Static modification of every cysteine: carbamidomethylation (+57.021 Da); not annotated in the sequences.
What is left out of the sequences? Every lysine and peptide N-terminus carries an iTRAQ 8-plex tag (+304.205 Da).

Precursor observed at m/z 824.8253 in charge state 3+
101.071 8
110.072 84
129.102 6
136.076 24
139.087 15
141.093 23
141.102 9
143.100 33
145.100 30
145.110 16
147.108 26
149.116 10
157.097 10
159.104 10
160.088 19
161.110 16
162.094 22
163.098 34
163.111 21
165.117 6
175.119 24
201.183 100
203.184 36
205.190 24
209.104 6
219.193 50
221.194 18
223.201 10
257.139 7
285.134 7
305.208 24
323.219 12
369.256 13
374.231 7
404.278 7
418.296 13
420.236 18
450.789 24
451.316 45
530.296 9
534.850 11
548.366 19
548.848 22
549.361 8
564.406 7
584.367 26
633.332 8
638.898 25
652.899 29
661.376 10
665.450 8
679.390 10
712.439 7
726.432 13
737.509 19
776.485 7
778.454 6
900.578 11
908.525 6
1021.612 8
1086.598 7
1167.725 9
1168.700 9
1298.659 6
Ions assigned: Imm-Q (101.071) | Imm-H (110.072) | Imm-Y (136.076) | cleaved tag (305.208) | b1^2+ (369.256) | b2^2+ (450.789) | y1 (451.316) | b4^2+ (548.848) | y2 (564.406) | b5^2+ (584.367) | b6^2+ (652.899) | y3 (665.450) | b7^2+ (726.432) | b1 (737.509) | y4-NH3 (776.485) | b2 (900.578) | y5 (908.525) | y6 (1021.612) | b5 (1167.725) | y7 (1168.700)
Sequence: KYPVAHFIDQTLK (confidence 0.99)
Mods: only the fixed ones; Elemental formula: C95[13C]21H186N27[15N]3O28; Calculated monoisotopic mass: 2471.4668 Da; Matched intensity: 34%; Backbone bonds with an ion: 10 of 12; Source protein: Plasma protease C1 inhibitor (SERPING1, P05155); Protein positions: 329-341; Taxon: Homo sapiens; Observed mass: 2471.454 Da; Order not fixed by the main ion series: P3-V4, D9-Q10

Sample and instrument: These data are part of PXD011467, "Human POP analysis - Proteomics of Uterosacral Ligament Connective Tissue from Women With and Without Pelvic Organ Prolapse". Sample: Homo sapiens. Sample conditions: material: uterosacral ligament connective tissue. Enzyme: trypsin. Data were collected on Q Exactive.